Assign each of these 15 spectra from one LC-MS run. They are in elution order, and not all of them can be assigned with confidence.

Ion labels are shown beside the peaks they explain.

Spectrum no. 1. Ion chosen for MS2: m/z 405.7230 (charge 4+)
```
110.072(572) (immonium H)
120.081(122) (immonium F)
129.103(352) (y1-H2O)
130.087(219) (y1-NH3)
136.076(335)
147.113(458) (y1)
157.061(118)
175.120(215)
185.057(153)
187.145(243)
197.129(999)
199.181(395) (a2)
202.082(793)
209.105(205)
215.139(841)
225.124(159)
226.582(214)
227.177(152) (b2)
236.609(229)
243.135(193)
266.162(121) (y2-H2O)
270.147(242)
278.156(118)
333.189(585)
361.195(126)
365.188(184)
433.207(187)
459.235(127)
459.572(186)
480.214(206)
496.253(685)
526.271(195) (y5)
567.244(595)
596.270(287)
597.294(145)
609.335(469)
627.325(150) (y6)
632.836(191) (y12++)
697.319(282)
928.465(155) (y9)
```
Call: ILEAHKGPFTGQGHK
Estimated confidence: fairly confident, 90%
Mass error: +3.0 ppm
Bond coverage: 6 of 14
Peptide ends: one end was not made by the enzyme

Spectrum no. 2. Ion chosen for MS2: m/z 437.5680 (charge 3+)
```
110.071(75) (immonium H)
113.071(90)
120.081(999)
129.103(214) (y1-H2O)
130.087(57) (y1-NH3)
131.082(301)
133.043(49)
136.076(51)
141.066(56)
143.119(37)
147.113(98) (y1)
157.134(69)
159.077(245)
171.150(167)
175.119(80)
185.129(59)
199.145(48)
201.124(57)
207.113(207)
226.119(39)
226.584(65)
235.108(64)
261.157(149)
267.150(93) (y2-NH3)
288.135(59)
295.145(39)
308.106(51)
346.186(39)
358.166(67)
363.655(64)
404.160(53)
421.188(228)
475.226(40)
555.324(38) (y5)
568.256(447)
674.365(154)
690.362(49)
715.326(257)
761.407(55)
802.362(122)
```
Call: ANDLAAAQSLAHK isolated at M+1
Estimated confidence: tentative, 45%
Runners-up: something unlisted, tentative, 55%

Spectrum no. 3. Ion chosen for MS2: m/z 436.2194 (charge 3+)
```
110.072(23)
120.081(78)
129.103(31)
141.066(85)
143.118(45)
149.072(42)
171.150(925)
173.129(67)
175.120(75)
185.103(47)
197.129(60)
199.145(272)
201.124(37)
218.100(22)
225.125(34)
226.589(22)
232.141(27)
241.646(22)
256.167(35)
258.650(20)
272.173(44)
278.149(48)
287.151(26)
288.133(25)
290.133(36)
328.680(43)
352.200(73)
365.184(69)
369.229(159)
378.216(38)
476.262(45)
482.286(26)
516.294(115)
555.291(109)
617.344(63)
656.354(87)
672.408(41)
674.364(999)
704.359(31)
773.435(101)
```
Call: no confident match

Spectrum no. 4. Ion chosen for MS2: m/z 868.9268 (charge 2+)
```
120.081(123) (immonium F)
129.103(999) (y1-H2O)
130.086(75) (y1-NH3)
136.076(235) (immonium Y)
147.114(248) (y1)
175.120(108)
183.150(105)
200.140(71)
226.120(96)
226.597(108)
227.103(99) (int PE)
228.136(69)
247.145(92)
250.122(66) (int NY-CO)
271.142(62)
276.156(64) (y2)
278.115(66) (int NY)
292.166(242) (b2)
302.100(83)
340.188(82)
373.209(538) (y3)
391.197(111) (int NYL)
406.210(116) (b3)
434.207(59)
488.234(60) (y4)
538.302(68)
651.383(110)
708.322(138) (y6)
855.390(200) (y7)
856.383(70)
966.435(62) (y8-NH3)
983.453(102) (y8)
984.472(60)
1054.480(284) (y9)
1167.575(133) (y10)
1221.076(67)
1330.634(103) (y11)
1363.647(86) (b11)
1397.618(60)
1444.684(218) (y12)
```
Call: YKNYLAQFGYDPEK isolated at M+1
Estimated confidence: confident, 99%
Bond coverage: 11 of 13

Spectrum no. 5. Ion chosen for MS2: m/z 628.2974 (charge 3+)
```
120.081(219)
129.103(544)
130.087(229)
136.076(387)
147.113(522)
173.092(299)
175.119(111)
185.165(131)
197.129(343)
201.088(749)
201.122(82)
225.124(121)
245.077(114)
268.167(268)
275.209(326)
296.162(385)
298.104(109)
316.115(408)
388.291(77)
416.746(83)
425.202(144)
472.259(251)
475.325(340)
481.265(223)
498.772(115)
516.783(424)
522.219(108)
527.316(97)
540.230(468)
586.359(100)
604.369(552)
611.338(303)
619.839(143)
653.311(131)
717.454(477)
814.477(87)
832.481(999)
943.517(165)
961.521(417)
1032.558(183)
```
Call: unassigned

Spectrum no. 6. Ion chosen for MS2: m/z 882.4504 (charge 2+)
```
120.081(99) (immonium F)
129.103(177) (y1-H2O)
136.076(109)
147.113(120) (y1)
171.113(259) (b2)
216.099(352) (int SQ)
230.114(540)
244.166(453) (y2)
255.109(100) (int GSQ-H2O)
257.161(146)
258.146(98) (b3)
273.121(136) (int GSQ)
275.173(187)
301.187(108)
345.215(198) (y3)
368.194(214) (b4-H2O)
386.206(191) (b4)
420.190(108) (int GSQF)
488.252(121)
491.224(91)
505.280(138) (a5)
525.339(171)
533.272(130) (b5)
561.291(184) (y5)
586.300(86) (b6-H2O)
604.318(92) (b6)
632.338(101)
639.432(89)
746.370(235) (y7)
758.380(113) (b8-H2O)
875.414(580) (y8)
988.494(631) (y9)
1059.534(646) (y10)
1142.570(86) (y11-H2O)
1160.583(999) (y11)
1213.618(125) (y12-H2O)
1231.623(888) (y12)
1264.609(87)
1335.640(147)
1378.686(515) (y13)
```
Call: LGSQFATAIQ(deam)NASETPK
Estimated confidence: confident, 98%
Mass error: +7.1 ppm
Bond coverage: 13 of 16

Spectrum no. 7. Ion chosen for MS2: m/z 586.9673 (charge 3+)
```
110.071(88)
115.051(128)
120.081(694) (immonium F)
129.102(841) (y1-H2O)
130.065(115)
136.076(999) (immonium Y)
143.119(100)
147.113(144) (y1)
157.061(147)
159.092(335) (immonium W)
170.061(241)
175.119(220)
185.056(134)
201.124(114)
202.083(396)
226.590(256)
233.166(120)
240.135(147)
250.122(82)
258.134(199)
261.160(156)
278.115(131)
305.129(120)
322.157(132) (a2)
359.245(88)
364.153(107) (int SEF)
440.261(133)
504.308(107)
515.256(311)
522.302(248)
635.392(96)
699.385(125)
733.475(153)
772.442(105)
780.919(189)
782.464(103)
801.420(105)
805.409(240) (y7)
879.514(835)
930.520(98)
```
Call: WYSEFLKPQ(deam)FPTSK
Estimated confidence: tentative, 40%
Runners-up: something unlisted, tentative, 60%

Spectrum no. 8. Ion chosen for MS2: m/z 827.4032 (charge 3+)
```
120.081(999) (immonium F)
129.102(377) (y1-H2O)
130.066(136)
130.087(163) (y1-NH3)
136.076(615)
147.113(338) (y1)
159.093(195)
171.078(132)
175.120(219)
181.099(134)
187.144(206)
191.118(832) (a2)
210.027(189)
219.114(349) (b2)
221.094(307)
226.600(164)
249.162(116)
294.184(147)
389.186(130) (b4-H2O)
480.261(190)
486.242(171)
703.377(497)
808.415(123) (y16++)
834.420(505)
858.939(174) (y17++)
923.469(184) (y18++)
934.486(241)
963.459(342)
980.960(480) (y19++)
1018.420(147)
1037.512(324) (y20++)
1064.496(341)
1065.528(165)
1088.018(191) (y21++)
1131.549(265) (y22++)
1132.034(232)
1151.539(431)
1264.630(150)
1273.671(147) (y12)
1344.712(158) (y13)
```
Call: AFSTLDQ(deam)TGDVAGDKFSSFSTGLK
Estimated confidence: fairly confident, 85%
Runners-up: something unlisted, doubtful, 15%
Mass error: +5.0 ppm
Bond coverage: 10 of 23

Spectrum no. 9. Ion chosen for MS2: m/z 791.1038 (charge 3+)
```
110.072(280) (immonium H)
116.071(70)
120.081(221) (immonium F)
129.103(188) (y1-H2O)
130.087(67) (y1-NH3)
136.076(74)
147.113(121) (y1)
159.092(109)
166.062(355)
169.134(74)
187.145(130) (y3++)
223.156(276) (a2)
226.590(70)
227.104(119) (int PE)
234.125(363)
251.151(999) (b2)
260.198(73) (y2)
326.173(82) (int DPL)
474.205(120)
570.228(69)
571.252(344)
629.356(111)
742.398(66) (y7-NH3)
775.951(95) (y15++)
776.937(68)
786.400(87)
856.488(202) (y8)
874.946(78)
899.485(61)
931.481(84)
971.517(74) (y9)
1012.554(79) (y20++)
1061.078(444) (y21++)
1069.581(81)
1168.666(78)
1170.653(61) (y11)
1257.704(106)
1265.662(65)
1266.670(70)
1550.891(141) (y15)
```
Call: LHPGGPFDPLGLAKDPEQ(deam)GALLK
Estimated confidence: leaning, 80%
Runners-up: something unlisted, doubtful, 20%

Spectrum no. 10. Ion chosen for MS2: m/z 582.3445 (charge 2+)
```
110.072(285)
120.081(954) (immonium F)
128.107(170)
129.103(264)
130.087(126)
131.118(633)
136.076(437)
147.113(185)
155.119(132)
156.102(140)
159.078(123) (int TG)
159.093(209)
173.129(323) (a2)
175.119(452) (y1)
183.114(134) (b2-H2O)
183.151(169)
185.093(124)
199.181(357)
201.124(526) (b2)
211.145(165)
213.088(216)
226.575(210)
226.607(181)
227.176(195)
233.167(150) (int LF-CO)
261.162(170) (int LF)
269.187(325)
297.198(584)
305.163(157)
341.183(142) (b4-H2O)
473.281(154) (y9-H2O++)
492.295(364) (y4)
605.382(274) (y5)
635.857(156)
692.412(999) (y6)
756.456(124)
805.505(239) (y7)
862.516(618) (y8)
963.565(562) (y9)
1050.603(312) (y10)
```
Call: LSTGLSLFLGR
Estimated confidence: confident, 99%
Mass error: +3.0 ppm
Bond coverage: 8 of 10
Peptide ends: one end was not made by the enzyme

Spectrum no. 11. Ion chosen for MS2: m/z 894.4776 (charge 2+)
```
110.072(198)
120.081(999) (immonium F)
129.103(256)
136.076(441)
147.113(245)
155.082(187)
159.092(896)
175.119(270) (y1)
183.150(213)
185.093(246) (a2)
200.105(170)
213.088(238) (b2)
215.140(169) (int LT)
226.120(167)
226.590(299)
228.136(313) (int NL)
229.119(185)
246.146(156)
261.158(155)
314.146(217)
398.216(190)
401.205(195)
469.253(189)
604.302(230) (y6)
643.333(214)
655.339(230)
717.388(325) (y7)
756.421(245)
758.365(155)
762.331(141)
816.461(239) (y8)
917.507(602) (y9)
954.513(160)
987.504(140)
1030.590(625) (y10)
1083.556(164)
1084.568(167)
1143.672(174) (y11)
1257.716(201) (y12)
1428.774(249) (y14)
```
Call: DPFGNNLLTVIAGTAER
Estimated confidence: confident, 99%
Mass error: +10.8 ppm
Bond coverage: 10 of 16
Peptide ends: one end was not made by the enzyme

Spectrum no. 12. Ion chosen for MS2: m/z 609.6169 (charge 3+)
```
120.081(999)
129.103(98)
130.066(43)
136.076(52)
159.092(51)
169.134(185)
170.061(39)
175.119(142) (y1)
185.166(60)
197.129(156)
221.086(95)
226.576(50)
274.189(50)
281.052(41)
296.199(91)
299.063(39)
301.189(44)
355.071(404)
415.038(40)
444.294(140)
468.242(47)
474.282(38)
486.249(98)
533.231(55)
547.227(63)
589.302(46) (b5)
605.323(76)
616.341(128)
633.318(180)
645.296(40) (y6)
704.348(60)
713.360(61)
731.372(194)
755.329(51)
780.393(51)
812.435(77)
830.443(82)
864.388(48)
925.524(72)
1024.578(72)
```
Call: LQVM(ox)TNHEPDDGNSPR isolated at M+1
Estimated confidence: doubtful, 25%
Runners-up: DEKDLFDIM(ox)DDWLR, doubtful, 20%; something unlisted, tentative, 55%

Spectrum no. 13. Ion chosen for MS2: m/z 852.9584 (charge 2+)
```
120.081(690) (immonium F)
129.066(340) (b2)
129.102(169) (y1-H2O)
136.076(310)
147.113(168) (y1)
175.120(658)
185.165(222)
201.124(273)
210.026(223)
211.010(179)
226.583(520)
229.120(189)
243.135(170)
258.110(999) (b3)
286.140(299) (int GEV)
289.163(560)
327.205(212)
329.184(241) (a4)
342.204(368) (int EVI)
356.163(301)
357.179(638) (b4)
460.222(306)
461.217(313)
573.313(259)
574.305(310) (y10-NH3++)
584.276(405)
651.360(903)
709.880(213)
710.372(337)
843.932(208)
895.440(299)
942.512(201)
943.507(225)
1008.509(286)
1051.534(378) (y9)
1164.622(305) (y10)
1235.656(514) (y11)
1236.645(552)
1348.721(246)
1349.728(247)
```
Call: AGEVIALDFIESAIQ(deam)K
Estimated confidence: fairly confident, 85%
Runners-up: something unlisted, doubtful, 15%
Mass error: +2.4 ppm
Bond coverage: 7 of 15

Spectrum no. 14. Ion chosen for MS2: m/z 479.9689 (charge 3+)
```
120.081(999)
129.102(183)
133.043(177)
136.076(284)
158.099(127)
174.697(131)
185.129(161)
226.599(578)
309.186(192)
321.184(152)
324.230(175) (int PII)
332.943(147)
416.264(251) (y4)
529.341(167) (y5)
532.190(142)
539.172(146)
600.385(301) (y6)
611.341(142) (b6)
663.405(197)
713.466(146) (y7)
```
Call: TALDPIIIAIALGR isolated at M+1
Estimated confidence: fairly confident, 90%
Bond coverage: 5 of 13
Organism: Arabidopsis thaliana

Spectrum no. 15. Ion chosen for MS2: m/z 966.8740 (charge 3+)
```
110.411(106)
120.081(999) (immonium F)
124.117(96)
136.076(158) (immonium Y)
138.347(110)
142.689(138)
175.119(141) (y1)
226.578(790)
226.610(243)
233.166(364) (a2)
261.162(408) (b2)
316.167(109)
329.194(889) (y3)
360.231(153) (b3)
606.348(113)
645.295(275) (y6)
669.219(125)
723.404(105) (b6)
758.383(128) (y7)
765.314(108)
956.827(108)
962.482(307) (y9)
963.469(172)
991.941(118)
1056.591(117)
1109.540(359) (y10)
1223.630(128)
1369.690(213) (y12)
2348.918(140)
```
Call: LFVYTVVIFFVSLFIFGFLSNDPGR isolated at M+1
Estimated confidence: fairly confident, 90%
Bond coverage: 10 of 24
Organism: Arabidopsis thaliana

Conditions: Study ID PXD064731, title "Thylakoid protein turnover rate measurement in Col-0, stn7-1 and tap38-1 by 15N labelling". The sample was sourced from Arabidopsis thaliana. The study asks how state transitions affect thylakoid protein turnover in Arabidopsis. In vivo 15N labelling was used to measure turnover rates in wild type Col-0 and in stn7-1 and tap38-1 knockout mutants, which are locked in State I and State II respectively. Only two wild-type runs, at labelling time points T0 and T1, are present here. The sample: strain: Col-0; genotype: wild type; treatment: 15N metabolic labelling. The protease used was trypsin. Spectra were recorded on Orbitrap Exploris 240 using HCD fragmentation.